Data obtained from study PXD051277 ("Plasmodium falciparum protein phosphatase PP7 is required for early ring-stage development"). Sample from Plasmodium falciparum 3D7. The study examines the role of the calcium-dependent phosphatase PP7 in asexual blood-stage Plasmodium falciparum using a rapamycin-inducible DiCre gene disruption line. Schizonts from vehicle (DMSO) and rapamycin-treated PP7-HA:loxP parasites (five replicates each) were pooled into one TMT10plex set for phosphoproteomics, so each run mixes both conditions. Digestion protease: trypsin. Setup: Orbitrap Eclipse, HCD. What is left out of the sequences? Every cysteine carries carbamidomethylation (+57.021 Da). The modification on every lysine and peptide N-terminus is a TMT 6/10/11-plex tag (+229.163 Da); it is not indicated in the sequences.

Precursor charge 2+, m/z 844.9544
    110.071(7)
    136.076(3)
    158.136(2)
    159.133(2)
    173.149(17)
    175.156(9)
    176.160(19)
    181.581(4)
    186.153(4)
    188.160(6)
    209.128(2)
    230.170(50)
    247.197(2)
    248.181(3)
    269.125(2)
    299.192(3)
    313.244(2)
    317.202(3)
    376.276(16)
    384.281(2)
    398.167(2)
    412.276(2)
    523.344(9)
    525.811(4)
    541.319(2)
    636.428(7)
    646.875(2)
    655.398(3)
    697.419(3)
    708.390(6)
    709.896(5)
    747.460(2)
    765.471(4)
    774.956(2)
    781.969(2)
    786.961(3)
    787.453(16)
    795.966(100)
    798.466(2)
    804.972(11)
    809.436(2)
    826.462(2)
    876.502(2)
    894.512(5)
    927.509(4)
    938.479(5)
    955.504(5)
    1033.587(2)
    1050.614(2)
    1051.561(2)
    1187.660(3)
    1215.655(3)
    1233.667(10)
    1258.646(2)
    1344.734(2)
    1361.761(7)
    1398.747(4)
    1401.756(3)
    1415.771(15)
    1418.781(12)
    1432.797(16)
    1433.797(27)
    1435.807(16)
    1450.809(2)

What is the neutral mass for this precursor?
Using (m/z − 1.00728) × 2, the mass is 1687.894 Da.

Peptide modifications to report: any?
Yes. The peptide carries the following: phosphorylation on S1.

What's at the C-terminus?
Lysine, K.

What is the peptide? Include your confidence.
S[Phospho]LEREEIFK [0.99]

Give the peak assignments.
mz,ion
230.170,tag ion
376.276,y(1)+
412.276,b(2)-H3PO4+
523.344,y(2)+
525.811,y(6)++
541.319,b(3)-H3PO4+
636.428,y(3)+
646.875,y(8)++
697.419,b(4)-H3PO4+
747.460,y(4)-H2O+
765.471,y(4)+
795.966,precursor-H3PO4++
826.462,b(5)-H3PO4+
876.502,y(5)-H2O+
894.512,y(5)+
955.504,b(6)-H3PO4+
1033.587,y(6)-NH3+
1050.614,y(6)+
1215.655,b(8)-H3PO4+

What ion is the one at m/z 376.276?
The peak at m/z 376.276 belongs to y(1)+, i.e. the last residue (K), charge 1+.